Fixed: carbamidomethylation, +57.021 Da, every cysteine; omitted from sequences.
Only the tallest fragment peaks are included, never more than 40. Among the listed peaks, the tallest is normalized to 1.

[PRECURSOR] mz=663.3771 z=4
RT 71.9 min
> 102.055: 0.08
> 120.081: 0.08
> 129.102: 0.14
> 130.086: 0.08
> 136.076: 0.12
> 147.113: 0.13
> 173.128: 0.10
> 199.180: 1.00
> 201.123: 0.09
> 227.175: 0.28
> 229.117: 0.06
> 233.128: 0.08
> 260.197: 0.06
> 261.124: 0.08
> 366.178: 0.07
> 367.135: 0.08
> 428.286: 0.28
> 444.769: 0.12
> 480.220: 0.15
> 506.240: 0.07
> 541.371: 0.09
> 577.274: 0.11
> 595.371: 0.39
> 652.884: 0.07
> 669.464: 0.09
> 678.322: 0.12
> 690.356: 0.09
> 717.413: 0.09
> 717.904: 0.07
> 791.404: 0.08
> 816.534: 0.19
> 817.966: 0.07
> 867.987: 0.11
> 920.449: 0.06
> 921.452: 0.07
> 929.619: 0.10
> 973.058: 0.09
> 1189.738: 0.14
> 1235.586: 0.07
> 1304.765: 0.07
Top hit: LILN[+0.9840]HNPLTTVEDPYLFKLPALK
Probability correct: 50%
Alternative assignments: LILNHN[+0.9840]PLTTVEDPYLFKLPALK (prob. 45%)
The doubt is over which residue is modified.
Neutral mass: 2649.479 Da
Annotated peaks for the first candidate: 102.055 E immonium, 120.081 F immonium, 129.102 y1-H2O+, 130.086 y1-NH3+, 136.076 Y immonium, 147.113 y1+, 173.128 int TV-CO, 199.180 a2+, 201.123 int TV, 227.175 b2+, 229.117 int LN[+0.9840], 233.128 int PY-CO, 260.197 y2+, 261.124 int PY, 366.178 int LN[+0.9840]H, 367.135 int N[+0.9840]HN, 428.286 y4+, 480.220 int LN[+0.9840]HN, 541.371 y5+, 595.371 y10++, 652.884 y11++, 669.464 y6+, 816.534 y7+, 867.987 y15++, 929.619 y8+, 973.058 y17++, 1189.738 y10+, 1304.765 y11+

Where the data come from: Derived from Homo sapiens. The peptides result from digestion with trypsin. Fragmentation used: HCD.